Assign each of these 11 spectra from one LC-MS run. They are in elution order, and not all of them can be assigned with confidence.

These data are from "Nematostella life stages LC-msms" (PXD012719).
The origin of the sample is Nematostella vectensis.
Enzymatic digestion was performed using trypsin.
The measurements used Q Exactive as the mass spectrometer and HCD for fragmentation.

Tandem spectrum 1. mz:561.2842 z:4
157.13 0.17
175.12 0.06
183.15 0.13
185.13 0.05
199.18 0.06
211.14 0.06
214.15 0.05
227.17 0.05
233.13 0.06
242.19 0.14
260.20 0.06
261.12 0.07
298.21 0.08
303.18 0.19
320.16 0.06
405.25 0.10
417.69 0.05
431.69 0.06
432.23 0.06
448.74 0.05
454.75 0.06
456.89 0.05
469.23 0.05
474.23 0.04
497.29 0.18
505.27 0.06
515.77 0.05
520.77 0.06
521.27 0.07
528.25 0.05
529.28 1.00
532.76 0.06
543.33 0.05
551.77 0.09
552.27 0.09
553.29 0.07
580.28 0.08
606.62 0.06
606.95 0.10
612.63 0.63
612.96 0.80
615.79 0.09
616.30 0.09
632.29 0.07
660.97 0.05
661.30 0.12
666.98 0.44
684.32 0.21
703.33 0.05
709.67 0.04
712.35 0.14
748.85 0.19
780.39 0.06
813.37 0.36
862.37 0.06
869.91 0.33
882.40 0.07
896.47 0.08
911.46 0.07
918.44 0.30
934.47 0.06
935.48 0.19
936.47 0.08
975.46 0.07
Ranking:
* LKYPLEEHQRENAAEEQR via the M+2 peak, probability 99%
Identified fragments: 175.12 y1 | 183.15 int PL-CO | 211.14 int PL | 233.13 int YP-CO | 242.19 b2 | 261.12 int YP | 303.18 y2 | 405.25 b3 | 469.23 int PLEE | 528.25 int QREN | 551.77 y9^2 | 552.27 y9^2 isotope | 580.28 y14^3 | 612.63 y15^3 | 612.96 y15^3 isotope | 615.79 y10^2 | 616.30 y10^2 isotope | 632.29 y5 | 666.98 y16^3 | 684.32 y11^2 | 703.33 y6 | 709.67 y17^3 | 748.85 y12^2 | 813.37 y13^2 | 869.91 y14^2 | 918.44 y15^2

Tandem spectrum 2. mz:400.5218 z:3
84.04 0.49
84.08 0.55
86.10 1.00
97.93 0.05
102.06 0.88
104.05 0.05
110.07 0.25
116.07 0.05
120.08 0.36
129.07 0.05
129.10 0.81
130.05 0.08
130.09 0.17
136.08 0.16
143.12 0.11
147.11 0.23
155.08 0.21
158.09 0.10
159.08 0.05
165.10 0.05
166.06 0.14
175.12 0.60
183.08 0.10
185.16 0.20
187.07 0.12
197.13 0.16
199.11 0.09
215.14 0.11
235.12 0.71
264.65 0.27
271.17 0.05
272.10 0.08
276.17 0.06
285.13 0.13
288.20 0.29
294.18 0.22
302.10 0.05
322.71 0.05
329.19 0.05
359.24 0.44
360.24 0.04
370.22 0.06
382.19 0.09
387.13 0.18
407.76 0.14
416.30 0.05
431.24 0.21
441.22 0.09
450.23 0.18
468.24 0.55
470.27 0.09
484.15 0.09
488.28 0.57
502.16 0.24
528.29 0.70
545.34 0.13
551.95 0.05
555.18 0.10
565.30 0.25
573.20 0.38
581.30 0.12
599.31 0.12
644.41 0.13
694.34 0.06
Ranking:
* C(pyrocam)KDDAVPHFK, probability 75%
Identified fragments: 84.08 Imm-K-NH3 | 110.07 Imm-H | 120.08 Imm-F | 129.10 y1-H2O | 130.09 y1-NH3 | 147.11 y1 | 264.65 y4^2 | 272.10 b2 | 276.17 y2-H2O | 294.18 y2 | 302.10 int DDA | 382.19 int PHF | 387.13 b3 | 431.24 y3 | 484.15 b4-H2O | 502.16 b4 | 528.29 y4 | 555.18 b5-H2O | 573.20 b5

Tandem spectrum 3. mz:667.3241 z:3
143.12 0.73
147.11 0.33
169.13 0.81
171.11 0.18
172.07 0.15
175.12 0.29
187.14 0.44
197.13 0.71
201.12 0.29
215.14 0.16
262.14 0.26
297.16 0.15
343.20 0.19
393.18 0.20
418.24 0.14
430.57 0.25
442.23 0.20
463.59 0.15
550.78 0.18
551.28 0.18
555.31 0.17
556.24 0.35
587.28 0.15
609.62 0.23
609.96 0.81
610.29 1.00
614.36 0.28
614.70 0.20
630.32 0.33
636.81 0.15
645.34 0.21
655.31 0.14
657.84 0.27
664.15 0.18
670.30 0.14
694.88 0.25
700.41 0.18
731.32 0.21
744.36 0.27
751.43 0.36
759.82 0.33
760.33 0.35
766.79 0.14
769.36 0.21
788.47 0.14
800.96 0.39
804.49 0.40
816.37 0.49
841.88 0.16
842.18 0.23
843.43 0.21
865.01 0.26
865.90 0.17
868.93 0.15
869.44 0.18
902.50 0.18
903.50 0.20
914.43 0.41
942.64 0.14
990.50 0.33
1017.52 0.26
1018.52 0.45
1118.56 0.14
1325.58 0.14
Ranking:
* GIPVLGHSDGIC(cam)HVYMDK via the M+2 peak, probability 99%
Identified fragments: 143.12 a2 | 147.11 y1 | 171.11 b2 | 262.14 y2 | 393.18 y3 | 556.24 y4 | 609.96 y16^3 | 610.29 y16^3 isotope | 655.31 y5 | 731.32 y12^2 | 759.82 y13^2 | 760.33 y13^2 isotope | 816.37 y14^2 | 865.90 y15^2 | 868.93 b16^2 | 914.43 y16^2

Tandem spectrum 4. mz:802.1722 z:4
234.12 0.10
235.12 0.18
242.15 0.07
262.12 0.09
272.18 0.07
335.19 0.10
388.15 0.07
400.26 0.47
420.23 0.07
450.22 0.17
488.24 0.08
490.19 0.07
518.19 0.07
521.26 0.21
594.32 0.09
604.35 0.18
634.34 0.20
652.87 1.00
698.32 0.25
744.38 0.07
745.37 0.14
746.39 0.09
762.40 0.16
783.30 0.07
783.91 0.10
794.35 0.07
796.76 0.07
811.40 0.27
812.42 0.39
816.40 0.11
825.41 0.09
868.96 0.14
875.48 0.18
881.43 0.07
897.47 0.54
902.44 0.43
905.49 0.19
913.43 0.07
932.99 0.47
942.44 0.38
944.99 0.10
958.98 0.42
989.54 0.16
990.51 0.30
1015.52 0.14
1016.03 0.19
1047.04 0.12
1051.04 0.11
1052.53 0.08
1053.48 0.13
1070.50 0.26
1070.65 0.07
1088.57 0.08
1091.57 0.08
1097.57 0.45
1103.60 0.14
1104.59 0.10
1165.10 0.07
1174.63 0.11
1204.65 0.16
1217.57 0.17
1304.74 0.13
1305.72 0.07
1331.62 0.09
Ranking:
* NFTQIASHPGLHSASTPGILALDLQLADTSK via the M+2 peak, probability 90%
Identified fragments: 234.12 a2 | 262.12 b2 | 335.19 y3 | 450.22 y4 | 521.26 y5 | 634.34 y6 | 744.38 y7-H2O | 745.37 y7-NH3 | 762.40 y7 | 816.40 b16-H2O^2 | 825.41 b16^2 | 875.48 y8 | 881.43 b8-H2O | 902.44 b18^2 | 958.98 b19^2 | 990.51 y9 | 1015.52 b20^2 | 1016.03 b20^2 isotope | 1051.04 b21^2 | 1103.60 y10 | 1104.59 y22^2 | 1165.10 b23^2 | 1174.63 y11

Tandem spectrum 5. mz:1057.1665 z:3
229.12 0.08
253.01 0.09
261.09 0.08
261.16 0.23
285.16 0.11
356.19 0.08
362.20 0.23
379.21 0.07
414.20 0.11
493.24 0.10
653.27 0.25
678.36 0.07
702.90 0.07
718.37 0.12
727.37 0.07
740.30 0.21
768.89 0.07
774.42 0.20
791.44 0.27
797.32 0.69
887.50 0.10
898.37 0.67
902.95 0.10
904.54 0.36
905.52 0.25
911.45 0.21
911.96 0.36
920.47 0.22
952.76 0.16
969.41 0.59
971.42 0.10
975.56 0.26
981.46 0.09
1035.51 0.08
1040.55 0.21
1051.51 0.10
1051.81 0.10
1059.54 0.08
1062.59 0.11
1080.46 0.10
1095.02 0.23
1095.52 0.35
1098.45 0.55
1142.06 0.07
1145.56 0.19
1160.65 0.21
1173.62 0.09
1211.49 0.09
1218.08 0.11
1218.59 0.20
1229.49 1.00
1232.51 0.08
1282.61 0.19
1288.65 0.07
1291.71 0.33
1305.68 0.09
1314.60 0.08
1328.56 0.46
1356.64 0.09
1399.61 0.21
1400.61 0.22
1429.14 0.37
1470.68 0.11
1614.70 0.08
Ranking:
* QIHGLELIASENFTSQAVMEATGSC(cam)MTNK via the M+2 peak, probability 99%
Identified fragments: 261.09 int ME | 261.16 y2 | 362.20 y3 | 379.21 b3 | 493.24 y4 | 653.27 y5 | 678.36 b6 | 718.37 b13-NH3^2 | 740.30 y6 | 768.89 b14-NH3^2 | 774.42 b7-NH3 | 791.44 b7 | 797.32 y7 | 887.50 b8-NH3 | 898.37 y8 | 911.45 b17-H2O^2 | 911.96 b17-NH3^2 | 920.47 b17^2 | 969.41 y9 | 975.56 b9 | 1035.51 b19^2 | 1062.59 b10 | 1098.45 y10 | 1173.62 b11-H2O | 1211.49 y11-H2O | 1229.49 y11 | 1288.65 b12-NH3 | 1305.68 b12 | 1328.56 y12 | 1399.61 y13 | 1400.61 y13 isotope | 1614.70 y15

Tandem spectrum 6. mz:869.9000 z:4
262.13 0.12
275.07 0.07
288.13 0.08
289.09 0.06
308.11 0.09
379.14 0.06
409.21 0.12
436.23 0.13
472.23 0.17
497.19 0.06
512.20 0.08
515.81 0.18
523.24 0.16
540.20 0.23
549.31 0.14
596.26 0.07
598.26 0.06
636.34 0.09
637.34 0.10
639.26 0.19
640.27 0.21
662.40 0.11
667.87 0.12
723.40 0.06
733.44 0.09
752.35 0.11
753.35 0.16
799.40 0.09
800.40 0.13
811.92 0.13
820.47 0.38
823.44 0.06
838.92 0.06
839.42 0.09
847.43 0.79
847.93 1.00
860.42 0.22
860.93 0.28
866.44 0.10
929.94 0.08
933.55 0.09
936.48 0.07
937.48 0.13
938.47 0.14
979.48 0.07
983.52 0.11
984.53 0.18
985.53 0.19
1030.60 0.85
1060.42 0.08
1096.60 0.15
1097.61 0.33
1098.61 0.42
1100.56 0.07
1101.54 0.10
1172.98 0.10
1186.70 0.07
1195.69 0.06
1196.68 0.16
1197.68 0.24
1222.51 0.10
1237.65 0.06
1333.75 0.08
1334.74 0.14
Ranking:
* FC(cam)APSDHC(cam)PIM(ox)DKDWENPAGVPISAILFGGR via the M+3 peak, probability 85%
Identified fragments: 308.11 b2 | 379.14 b3 | 436.23 y4 | 515.81 y10^2 | 549.31 y5 | 662.40 y6 | 733.44 y7 | 820.47 y8 | 933.55 y9 | 1030.60 y10 | 1060.42 b17^2 | 1172.98 b20^2 | 1186.70 y12 | 1222.51 b21^2

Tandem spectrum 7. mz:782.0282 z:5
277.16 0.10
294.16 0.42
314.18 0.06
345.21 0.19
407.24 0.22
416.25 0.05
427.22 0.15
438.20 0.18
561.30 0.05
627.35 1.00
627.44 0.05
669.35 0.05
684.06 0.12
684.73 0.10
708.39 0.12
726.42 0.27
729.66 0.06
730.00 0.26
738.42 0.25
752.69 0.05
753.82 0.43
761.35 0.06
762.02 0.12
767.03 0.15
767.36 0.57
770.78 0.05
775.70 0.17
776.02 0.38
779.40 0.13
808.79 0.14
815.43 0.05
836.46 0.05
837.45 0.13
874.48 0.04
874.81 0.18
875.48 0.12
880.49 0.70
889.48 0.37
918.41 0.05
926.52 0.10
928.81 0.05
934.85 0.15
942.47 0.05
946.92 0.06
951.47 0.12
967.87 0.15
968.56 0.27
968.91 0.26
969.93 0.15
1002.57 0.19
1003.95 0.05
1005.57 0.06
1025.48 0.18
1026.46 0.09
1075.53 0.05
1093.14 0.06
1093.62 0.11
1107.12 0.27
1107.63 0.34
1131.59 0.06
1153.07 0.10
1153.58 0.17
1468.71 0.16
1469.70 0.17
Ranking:
* SIISRFLWIVVGRHTAVN(deam)YPLTDYVLYVPNAPTK via the M+2 peak, probability 60%
* SIISRFLWIVVGRHTAVNYPLTDYVLYVPNAPTK via the M+3 peak, probability 30%
A deamidated peptide is hard to tell from a heavier isotope of the unmodified one.
Identified fragments, assuming the first: 314.18 y6^2 | 345.21 y3 | 416.25 y4 | 427.22 int PLTD | 627.35 y6 | 708.39 y7-H2O | 726.42 y7 | 808.79 b21^3 | 837.45 y15-NH3^2 | 889.48 y8 | 967.87 y26^3 | 968.56 b17^2 | 1002.57 y9 | 1107.63 b19^2

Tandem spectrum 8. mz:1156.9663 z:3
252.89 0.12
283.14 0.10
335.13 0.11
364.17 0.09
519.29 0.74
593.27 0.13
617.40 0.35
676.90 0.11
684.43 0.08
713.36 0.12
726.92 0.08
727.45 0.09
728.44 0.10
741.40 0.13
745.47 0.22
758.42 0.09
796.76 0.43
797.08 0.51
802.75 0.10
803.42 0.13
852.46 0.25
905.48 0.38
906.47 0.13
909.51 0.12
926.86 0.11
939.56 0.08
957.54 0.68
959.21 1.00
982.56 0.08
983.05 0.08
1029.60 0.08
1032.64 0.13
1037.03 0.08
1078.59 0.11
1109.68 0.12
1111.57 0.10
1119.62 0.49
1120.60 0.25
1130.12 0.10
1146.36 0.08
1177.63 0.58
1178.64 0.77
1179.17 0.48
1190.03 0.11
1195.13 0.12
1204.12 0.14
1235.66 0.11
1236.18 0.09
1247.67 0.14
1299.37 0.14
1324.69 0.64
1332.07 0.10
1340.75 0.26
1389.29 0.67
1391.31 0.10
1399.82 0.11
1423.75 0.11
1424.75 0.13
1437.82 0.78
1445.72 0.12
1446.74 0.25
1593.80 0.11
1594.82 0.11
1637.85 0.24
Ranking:
* FSFPNPPPLNPPILGLKDVVFGYPDQPILFK via the M+2 peak, probability 90%
Identified fragments: 364.17 b3-H2O | 519.29 int PPPLN | 593.27 b5 | 617.40 y5 | 728.44 y6-NH3 | 745.47 y6 | 957.54 y8 | 1111.57 b10 | 1120.60 y9 | 1130.12 y20^2 | 1177.63 y10 | 1178.64 y10 isotope | 1324.69 y11 | 1340.75 y24^2 | 1389.29 y25^2 | 1423.75 y12 | 1424.75 y12 isotope | 1437.82 y26^2 | 1637.85 y14

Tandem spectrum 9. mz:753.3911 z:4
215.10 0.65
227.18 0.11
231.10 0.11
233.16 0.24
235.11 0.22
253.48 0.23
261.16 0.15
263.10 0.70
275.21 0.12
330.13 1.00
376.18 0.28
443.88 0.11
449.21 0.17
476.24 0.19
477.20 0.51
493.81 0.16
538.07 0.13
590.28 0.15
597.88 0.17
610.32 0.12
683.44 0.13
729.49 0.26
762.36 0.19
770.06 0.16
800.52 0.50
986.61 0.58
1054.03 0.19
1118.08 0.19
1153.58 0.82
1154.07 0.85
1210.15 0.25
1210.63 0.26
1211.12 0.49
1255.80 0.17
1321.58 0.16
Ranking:
* DVDFIIAEYYEHVEEAVWAVELLKK via the M+2 peak, probability 90%
Identified fragments: 215.10 b2 | 227.18 int II | 233.16 int FI-CO | 235.11 int DF-CO | 261.16 int FI | 263.10 int DF | 275.21 y2 | 330.13 b3 | 376.18 int DFI | 449.21 a4 | 477.20 b4 | 493.81 y8^2 | 590.28 b5 | 729.49 y6 | 800.52 y7 | 986.61 y8 | 1118.08 y18^2 | 1153.58 y19^2 | 1210.15 y20^2

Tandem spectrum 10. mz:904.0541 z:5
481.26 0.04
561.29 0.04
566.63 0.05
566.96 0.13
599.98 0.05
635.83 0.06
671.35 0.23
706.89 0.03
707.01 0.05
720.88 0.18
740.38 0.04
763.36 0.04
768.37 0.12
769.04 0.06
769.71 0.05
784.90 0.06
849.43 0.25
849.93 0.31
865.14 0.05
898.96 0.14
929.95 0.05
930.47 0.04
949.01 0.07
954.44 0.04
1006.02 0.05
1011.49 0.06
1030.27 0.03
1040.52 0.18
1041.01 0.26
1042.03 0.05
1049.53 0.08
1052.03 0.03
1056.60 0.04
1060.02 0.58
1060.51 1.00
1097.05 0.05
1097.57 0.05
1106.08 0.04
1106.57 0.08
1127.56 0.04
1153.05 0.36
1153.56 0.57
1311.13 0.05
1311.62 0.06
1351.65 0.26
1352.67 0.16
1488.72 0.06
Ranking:
* RKNPGEAEFLQAVQEVVDSIWPYLQEHPEYFNANILDR via the M+1 peak, probability 90%
Identified fragments: 566.63 b15^3 | 566.96 b15^3 isotope | 635.83 b11^2 | 671.35 b12^2 | 707.01 y17^3 | 720.88 b13^2 | 768.37 int PYLQEH | 769.04 y18^3 | 784.90 b14^2 | 849.43 b15^2 | 849.93 b15^2 isotope | 898.96 b16^2 | 929.95 y15^2 | 1006.02 b18^2 | 1011.49 y16^2 | 1040.52 b19-H2O^2 | 1041.01 b19-NH3^2 | 1049.53 b19^2 | 1060.02 y17^2 | 1060.51 y17^2 isotope | 1097.05 b20-H2O^2 | 1097.57 b20-NH3^2 | 1106.08 b20^2 | 1153.05 y18^2 | 1153.56 y18^2 isotope | 1351.65 y11 | 1488.72 y12

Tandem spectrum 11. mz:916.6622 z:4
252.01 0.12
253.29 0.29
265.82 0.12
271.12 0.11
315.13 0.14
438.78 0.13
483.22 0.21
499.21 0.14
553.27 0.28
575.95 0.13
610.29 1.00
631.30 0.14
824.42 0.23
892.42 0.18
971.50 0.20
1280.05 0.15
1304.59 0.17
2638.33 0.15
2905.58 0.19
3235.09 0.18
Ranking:
* DAQSVISTFESLC(cam)C(cam)SVQNTMVDMSFTLGGSSFR via the M+2 peak, probability 50%
* DAQSVISTFESLC(cam)C(cam)SVQN(deam)TMVDMSFTLGGSSFR via the M+1 peak, probability 5%
A deamidated peptide is hard to tell from a heavier isotope of the unmodified one.
Identified fragments, assuming the first: 315.13 b3 | 483.22 b5-H2O | 553.27 y5 | 610.29 y6 | 824.42 y8 | 971.50 y9 | 1304.59 y12